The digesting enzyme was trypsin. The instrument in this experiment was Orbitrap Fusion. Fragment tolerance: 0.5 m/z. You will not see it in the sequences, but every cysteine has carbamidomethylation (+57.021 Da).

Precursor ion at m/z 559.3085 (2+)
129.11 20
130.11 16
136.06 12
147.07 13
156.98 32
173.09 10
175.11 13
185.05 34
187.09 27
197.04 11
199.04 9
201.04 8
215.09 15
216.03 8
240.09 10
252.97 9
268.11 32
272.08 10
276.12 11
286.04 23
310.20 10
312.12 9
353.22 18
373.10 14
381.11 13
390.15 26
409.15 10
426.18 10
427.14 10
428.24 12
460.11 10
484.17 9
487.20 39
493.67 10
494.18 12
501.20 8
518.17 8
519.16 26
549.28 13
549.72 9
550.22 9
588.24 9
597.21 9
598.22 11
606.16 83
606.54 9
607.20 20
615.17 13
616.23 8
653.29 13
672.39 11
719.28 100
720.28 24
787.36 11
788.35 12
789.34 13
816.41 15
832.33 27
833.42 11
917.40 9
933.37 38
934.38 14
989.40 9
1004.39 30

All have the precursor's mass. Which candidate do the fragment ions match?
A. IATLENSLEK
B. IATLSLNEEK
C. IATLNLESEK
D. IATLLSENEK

IATLLSENEK, labeled D.

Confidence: 0.99
Annotation:
- y1, 147.07
- a2, 156.98
- b2, 185.05
- b3-H2O, 268.11
- y2, 276.12
- b3, 286.04
- y3-NH3, 373.10
- b4-H2O, 381.11
- y3, 390.15
- y4-H2O, 501.20
- y4, 519.16
- y5, 606.16
- y6, 719.28
- y6 13C, 720.28
- y7, 832.33
- y7 13C, 833.42
- y8, 933.37
- y8 13C, 934.38
- y9, 1004.39